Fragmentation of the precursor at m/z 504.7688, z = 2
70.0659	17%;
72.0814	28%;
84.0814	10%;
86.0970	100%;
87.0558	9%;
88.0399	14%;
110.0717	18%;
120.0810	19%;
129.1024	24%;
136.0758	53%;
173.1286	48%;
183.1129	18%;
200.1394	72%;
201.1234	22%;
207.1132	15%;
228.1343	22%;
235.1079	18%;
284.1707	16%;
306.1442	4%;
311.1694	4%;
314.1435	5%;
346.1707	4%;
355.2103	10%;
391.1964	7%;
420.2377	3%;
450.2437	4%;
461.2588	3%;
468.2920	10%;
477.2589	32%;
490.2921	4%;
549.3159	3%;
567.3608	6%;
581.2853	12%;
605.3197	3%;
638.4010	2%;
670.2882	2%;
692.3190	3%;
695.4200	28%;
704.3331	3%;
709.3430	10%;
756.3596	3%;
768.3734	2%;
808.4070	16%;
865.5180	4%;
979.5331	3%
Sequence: SIVQMFQR (confident, 99%)
Error: +0.8 ppm | Explained intensity: 40% | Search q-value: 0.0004 | Protein: E3 ubiquitin-protein ligase RNF168 (Rnf168, Q80XJ2) | Residues: 558-565 | Measured neutral mass: 1007.523 Da
Annotated peaks: 72.0814 = imm(V); 86.0970 = imm(L/I); 120.0810 = imm(F); 173.1286 = a2; 183.1129 = b2-H2O; 201.1234 = b2; 450.2437 = y3; 461.2588 = y7++; 581.2853 = y4; 692.3190 = y5-NH3; 709.3430 = y5; 808.4070 = y6
Another precursor seems to contribute: NLYAANGIGAVLAHK (3+), giving 228.1343 = b2; 284.1707 = y2; 355.2103 = y3; 391.1964 = b3; 468.2920 = y4; 567.3608 = y5; 638.4010 = y6; 695.4200 = y7; 704.3331 = b7; 865.5180 = y9

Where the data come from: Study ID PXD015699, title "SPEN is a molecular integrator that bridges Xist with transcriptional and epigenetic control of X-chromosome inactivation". Organism of origin: Mus musculus. Sample conditions: material: nuclear extract; extract: GFP-trap immunoprecipitate. Proteolysis: trypsin. Spectra were recorded on Q Exactive HF-X using HCD fragmentation.